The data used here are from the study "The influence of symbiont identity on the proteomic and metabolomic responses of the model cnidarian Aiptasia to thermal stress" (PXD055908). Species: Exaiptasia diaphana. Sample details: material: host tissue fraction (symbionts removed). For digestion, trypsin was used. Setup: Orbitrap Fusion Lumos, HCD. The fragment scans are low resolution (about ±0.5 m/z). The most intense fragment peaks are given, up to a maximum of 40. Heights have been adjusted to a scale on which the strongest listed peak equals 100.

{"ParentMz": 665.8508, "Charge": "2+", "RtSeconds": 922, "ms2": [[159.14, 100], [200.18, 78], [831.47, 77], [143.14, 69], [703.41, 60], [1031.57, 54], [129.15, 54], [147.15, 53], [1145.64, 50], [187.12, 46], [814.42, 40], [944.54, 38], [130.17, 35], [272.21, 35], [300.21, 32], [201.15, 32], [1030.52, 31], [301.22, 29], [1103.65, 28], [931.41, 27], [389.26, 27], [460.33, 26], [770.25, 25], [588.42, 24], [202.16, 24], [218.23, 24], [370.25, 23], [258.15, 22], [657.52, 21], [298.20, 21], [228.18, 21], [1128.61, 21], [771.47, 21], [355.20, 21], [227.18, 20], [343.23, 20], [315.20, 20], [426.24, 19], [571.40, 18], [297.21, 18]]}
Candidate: (cam)-GLDNSKVNEVAK (prob. 0.35)
Neutral mass: 1329.687 Da
Interpreted peaks:
  129.15 y1-H2O
  147.15 y1
  200.18 a2
  218.23 y2
  228.18 b2
  315.20 a3
  343.23 b3
  1103.65 y10